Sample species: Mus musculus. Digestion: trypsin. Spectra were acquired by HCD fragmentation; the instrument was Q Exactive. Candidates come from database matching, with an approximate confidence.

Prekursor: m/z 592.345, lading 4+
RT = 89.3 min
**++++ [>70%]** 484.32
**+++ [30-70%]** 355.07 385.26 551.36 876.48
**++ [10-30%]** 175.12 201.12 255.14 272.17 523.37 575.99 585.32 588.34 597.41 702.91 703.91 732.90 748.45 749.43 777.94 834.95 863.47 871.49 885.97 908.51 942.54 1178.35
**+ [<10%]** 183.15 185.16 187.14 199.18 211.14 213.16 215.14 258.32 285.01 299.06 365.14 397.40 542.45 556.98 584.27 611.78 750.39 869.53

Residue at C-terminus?
Arginine, written R.

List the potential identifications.
LRAPLPWQHRIEGNTLVIPR
Match confidence: 99%

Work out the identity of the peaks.
175.12: y1
183.15: internal PL-CO
185.16: internal LV-CO
187.14: internal TL-CO
211.14: internal PL
213.16: internal LV
215.14: internal TL
255.14: y2-NH3
272.17: y2
385.26: y3
484.32: y4
551.36: b5
556.98: b14+++
597.41: y5
702.91: y12++
749.43: b12++
777.94: b13++
834.95: b14++
869.53: y8
876.48: b15-H2O++
908.51: y15++

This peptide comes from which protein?
Basement membrane-specific heparan sulfate proteoglycan core protein (Hspg2, Q05793), residues 2569 to 2588.

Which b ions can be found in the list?
b5, b12, b13 and b14.